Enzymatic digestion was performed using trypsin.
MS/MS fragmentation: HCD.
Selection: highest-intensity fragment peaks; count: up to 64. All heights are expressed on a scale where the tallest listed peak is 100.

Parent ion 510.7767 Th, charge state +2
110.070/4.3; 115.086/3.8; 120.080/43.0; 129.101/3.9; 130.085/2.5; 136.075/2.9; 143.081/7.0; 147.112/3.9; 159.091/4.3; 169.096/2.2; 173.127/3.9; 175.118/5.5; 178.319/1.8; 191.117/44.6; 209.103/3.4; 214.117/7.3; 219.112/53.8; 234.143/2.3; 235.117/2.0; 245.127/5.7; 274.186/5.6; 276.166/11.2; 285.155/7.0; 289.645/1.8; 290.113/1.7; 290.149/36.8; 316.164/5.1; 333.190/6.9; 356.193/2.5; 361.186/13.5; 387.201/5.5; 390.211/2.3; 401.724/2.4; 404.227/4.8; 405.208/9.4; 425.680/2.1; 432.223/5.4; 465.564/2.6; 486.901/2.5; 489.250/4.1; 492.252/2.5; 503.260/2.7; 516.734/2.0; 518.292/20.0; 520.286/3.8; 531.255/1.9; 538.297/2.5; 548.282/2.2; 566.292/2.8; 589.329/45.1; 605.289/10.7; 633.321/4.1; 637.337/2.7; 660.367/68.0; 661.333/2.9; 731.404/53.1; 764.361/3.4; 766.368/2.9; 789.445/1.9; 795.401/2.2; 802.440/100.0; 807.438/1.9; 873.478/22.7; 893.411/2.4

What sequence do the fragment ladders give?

The neutral mass is 1019.539 Da for the 2+ precursor at m/z 510.7767.

y series read C-terminus first; origin at water plus a proton (19.018):
y1 175.118: +156.100 = R
y2 276.166: +101.048 = T
y3 405.208: +129.042 = E
y4 518.292: +113.084 = L/I
y5 589.329: +71.037 = A
y6 660.367: +71.038 = A
y7 731.404: +71.037 = A
y8 802.440: +71.036 = A
y9 873.478: +71.038 = A
MH+ - last y ion: 147.07 = F

b series, N-terminal end first, starting from the mass of a proton (1.007):
b2 219.112: +218.105 = a gap that could be A + F
b3 290.149: +71.037 = A
b4 361.186: +71.037 = A
b5 432.223: +71.037 = A
b6 503.260: +71.037 = A

The match is FAAAAALETR (calculated mass 1019.540 Da). Note that the steps do not separate L from I.

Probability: 0.99
What each peak is: 115.086 internal AA-CO, 120.080 imm F, 143.081 internal AA, 175.118 y1, 191.117 a2, 214.117 internal AAA, 219.112 b2, 276.166 y2, 285.155 internal AAAA, 290.149 b3, 333.190 a4, 361.186 b4, 387.201 y3-H2O, 401.724 y8 2+, 404.227 a5, 405.208 y3, 432.223 b5, 503.260 b6, 518.292 y4, 589.329 y5, 660.367 y6, 731.404 y7, 802.440 y8, 873.478 y9